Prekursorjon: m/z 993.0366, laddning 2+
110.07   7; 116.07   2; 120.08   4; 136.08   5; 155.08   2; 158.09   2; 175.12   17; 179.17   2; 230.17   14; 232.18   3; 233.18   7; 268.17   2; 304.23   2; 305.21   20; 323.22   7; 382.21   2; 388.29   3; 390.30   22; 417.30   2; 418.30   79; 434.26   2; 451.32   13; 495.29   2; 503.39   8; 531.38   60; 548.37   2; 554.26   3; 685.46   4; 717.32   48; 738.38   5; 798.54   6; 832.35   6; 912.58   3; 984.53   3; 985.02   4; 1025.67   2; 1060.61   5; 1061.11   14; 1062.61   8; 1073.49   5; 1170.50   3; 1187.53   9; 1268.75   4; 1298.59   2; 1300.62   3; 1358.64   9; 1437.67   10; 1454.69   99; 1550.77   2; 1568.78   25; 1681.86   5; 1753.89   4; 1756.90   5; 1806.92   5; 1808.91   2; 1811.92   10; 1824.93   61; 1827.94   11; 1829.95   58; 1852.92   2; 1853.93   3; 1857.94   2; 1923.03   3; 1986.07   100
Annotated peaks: 175.12 y1 +R, 554.26 y4 +SYE, 717.32 y5 +Y, 832.35 y6 +D, 1073.49 y8 +LQ, 1187.53 y9 +N, 1300.62 y10 +I, 1454.69 y12 +PG, 418.30 b1 +[+304.2071]-L, 531.38 b2 +L, 685.46 b4 +PG, 798.54 b5 +I, 912.58 b6 +N, 1025.67 b7 +L, 1268.75 b9 +QD, 158.09 y1-17, 1170.50 y9-17, 1437.67 y12-17, 390.30 a1, 503.39 a2, 155.08 int. PG, 268.17 int. LPG, 382.21 int. PGIN, 495.29 int. PGINL, 136.08 immonium Y, 305.21 intact tag
Putative IDs: {"[+304.2071]-LLPGINLQDYSYER": "firm"}
Molecular formula: C84[13C]7H142N20[15N]2O27; Theoretical neutral mass: 1984.0590 Da; Explained intensity: 51%; Bond coverage: 10 of 13; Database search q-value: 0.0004; Source protein: Alpha-2-macroglobulin-like (LOC103050261, A0A9F5JDR1); Position in protein: 354-367; Observed mass: 1984.059 Da; Stretches of unproven order: P3-G4, S11-E13

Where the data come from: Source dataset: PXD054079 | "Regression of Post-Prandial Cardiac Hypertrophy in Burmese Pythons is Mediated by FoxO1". Organism: Python bivittatus. The sample: material: heart ventricle tissue; mixed: pooled feeding timepoints (TMT multiplex). Proteins were subjected to digestion with trypsin. The instrument used was Q Exactive HF-X. Charge deconvolution was applied to those fragments whose charge was readable.